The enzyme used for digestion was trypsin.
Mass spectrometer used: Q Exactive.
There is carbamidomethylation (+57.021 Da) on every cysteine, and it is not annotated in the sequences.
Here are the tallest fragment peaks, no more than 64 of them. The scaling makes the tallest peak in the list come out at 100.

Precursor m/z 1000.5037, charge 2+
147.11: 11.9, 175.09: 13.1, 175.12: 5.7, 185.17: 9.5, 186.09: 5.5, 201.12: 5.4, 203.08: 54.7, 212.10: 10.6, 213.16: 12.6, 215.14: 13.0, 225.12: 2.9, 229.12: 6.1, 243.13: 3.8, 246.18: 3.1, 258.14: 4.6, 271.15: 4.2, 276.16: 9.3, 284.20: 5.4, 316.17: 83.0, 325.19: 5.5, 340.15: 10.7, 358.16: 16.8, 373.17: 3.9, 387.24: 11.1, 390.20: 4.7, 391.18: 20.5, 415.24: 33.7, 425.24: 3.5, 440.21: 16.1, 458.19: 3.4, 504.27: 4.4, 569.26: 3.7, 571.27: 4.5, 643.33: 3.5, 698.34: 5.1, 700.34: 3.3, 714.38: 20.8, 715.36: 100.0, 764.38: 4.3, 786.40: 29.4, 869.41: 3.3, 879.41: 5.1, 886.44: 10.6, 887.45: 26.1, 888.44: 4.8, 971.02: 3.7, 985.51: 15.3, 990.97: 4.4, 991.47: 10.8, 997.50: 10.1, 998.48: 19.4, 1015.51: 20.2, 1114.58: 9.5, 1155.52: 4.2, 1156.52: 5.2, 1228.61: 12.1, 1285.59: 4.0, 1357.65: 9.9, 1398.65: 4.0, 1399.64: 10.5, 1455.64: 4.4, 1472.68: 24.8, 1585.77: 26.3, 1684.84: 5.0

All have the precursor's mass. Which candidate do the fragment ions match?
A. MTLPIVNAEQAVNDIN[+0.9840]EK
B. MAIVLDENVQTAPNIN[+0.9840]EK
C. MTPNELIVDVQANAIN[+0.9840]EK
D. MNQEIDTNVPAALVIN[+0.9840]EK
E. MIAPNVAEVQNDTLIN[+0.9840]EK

The peptide is MAIVLDENVQTAPNIN[+0.9840]EK (B). Matched b and y ions: 4 for A, 19 for B, 6 for C, 4 for D and 6 for E.

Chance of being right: 95%
Peak labels:
y6 715.36
b3 316.17
b2 203.08
b4 415.24
y7 786.40
y14 1585.77
y8 887.45
y13 1472.68
y3 391.18
y9 1015.51
y9-NH3 998.48
LDE internal 358.16
PNIN[+0.9840] internal 440.21
b9 985.51
a2 175.09
IV internal 213.16
y11 1228.61
y1 147.11
a4 387.24
LDE-H2O internal 340.15
PN internal 212.10
b8 886.44
y9-H2O 997.50
y12 1357.65
IV-CO internal 185.17
y10 1114.58
y2 276.16
LD internal 229.12
PNI internal 325.19
AIV internal 284.20
LD-CO internal 201.12
y6-NH3 698.34
y15 1684.84
y2-H2O 258.14
y4 504.27
y13-NH3 1455.64
y3-H2O 373.17
PNIN[+0.9840]E internal 569.26
DENV internal 458.19
b8-NH3 869.41